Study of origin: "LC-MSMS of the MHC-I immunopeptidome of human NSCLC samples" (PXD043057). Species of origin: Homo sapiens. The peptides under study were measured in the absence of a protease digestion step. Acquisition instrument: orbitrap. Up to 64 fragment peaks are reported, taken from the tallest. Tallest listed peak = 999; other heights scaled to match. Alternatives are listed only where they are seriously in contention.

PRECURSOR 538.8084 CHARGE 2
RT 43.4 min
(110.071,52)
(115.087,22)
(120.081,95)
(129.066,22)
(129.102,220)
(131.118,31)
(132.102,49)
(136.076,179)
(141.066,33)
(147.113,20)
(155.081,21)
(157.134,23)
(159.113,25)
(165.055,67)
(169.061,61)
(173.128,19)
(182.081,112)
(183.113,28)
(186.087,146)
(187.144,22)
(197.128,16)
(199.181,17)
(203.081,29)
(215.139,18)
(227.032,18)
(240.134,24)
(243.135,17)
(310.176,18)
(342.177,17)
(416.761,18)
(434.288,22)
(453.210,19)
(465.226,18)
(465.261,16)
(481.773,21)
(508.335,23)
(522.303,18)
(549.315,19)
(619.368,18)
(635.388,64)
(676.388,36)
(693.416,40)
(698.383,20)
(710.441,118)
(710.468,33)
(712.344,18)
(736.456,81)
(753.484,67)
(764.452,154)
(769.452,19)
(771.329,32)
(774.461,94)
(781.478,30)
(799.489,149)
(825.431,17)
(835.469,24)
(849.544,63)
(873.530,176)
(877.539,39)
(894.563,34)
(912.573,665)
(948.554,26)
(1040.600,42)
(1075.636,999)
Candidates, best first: {"QIAEIIRSF": "75%"}
Annotated peaks: imm(F) = 120.081, y5 = 635.388, y8 = 948.554, y7 = 835.469, y4 = 522.303